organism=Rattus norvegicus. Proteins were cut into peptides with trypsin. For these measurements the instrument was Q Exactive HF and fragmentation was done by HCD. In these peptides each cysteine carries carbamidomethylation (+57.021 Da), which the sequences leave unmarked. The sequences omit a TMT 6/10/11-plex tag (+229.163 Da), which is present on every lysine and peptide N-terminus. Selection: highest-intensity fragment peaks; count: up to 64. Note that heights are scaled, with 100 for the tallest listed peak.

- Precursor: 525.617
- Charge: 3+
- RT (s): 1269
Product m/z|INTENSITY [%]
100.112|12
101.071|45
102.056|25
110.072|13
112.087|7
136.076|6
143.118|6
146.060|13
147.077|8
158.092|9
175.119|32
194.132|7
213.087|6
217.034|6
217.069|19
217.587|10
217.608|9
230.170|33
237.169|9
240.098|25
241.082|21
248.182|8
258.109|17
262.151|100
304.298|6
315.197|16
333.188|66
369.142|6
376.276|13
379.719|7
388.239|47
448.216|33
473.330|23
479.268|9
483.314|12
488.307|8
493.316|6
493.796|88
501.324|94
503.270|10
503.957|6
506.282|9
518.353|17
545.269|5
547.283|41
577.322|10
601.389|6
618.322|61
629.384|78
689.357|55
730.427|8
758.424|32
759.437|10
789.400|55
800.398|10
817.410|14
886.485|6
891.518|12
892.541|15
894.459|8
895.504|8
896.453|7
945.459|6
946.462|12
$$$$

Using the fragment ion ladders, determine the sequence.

The uncharged mass of the precursor at m/z 525.617 (3+) is 1573.829 Da.

Beginning at water plus a proton (19.018), read the y ions from the C-terminus:
y1 175.119: +156.101 = R
y3 333.188: +158.069 = maybe A + S, or G + T; order not shown
y4 448.216: +115.028 = D
y5 547.283: +99.067 = V
y6 618.322: +71.039 = A
y7 689.357: +71.035 = A
y8 817.410: +128.053 = Q
y9 946.462: +129.052 = E
Last y ion to MH+: 628.37 = a gap, left open

From the N-terminus, the b series, with one proton (1.007) as its origin:
b2 388.239: +387.232 = maybe A + S, or G + T, after taking off the terminal +229.16; order not shown
b3 501.324: +113.085 = L/I
b4 629.384: +128.060 = Q
b5 758.424: +129.040 = E
b6 886.485: +128.061 = Q

These steps get as far as {387.232}LQEQAAVD{158.069}R, leaving the gaps open. Any L could be I.

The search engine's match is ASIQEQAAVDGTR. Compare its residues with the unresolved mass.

387.232 = [+229.1629]-AS (calculated 387.232)
158.069 = GT (calculated 158.069)
Whole peptide: calculated 1573.826 Da, measured 1573.829.

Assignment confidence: secure
What each peak is: 101.071 is imm(Q), 102.056 is imm(E), 112.087 is imm(R-NH3), 158.092 is y1-NH3, 175.119 is y1, 230.170 is intact tag, 240.098 is int(QE-H2O), 258.109 is int(QE), 333.188 is y3, 388.239 is b2, 448.216 is y4, 473.330 is a3, 483.314 is b3-H2O, 501.324 is b3, 547.283 is y5, 601.389 is a4, 618.322 is y6, 629.384 is b4, 689.357 is y7, 730.427 is a5, 758.424 is b5, 800.398 is y8-NH3, 817.410 is y8, 886.485 is b6, 946.462 is y9